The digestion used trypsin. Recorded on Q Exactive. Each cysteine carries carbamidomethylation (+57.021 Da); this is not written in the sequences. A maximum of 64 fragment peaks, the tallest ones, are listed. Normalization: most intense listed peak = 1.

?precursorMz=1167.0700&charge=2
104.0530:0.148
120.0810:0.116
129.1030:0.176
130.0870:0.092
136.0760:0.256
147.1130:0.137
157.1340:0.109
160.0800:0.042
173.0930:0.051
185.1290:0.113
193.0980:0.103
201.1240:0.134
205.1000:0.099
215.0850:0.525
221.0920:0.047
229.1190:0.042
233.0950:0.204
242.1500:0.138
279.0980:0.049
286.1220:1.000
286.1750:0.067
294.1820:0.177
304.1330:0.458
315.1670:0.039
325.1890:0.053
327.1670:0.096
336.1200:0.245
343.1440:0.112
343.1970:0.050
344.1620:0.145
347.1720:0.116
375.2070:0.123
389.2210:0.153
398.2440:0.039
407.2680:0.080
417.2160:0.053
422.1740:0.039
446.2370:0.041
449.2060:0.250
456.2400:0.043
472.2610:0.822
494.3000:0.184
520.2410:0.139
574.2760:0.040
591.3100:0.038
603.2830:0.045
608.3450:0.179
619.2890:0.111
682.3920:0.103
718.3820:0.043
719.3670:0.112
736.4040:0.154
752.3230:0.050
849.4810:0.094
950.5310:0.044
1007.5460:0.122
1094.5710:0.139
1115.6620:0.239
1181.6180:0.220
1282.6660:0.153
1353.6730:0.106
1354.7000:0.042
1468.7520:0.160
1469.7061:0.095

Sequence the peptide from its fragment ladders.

For precursor m/z 1167.0700 and charge 2+: neutral mass 2332.125 Da.

y series, C-terminal end first, starting from the mass of water plus a proton (19.018):
y1 147.1130: +128.0952 = K
y2 294.1820: +147.0690 = F
y3 407.2680: +113.0860 = L/I
y4 494.3000: +87.0320 = S
y5 608.3450: +114.0450 = N
y6 736.4040: +128.0590 = Q
y7 849.4810: +113.0770 = L/I
y8 950.5310: +101.0500 = T
y9 1007.5460: +57.0150 = G
y10 1094.5710: +87.0250 = S
y11 1181.6180: +87.0470 = S
y12 1282.6660: +101.0480 = T
What is left from the last y ion to MH+: 1050.47 = a gap (residues unknown)

b ladder as read from the N-terminus, with a proton (1.007) as the base:
b2 233.0950: +232.0877 = a gap that fits M + T (order open)
b3 304.1330: +71.0380 = A
b4 417.2160: +113.0830 = L/I
b? 752.3230: +335.1070 = a gap (residues unknown)

The complement of y 1282.6660 lies 299.15 from b 752.3230: a gap that fits L/I + W (order open)

Sequence with mass gaps: (232.0877 Da)AL(335.1070 Da)(299.15 Da)TSSGTLQNSLFK. L is written for L/I.

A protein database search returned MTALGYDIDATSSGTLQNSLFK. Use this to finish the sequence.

MT weighs 232.088, for the gap of 232.0877.
GYD weighs 335.112, for the gap of 335.1070.
IDA weighs 299.148, for the gap of 299.15.
Calculated mass 2332.126 Da; observed 2332.125 Da.

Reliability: 99%
Peak identities: 147.11 = y1 +K; 294.18 = y2 +F; 407.27 = y3 +L; 494.30 = y4 +S; 608.35 = y5 +N; 736.40 = y6 +Q; 849.48 = y7 +L; 950.53 = y8 +T; 1007.55 = y9 +G; 1094.57 = y10 +S; 1181.62 = y11 +S; 591.31 = y11(2+); 1282.67 = y12 +T; 1468.75 = y14 +DA; 233.10 = b2 +MT; 304.13 = b3 +A; 417.22 = b4 +L; 752.32 = b7 +GYD; 129.10 = y1-18; 130.09 = y1-17; 718.38 = y6-18; 719.37 = y6-17; 215.09 = b2-18; 286.12 = b3-18; 619.29 = b6-18; 205.10 = a2; 389.22 = a4; 157.13 = internal AL-28; 173.09 = internal TA; 185.13 = internal AL; 193.10 = internal GY-28; 201.12 = internal SL; 221.09 = internal GY; 229.12 = internal DI; 242.15 = internal LQ; 279.10 = internal YD; 286.18 = internal TAL; 315.17 = internal NSL; 325.19 = internal TLQ-18; 336.12 = internal GYD; 343.20 = internal TLQ; 449.21 = internal LGYD; 104.05 = Imm-M; 120.08 = Imm-F; 136.08 = Imm-Y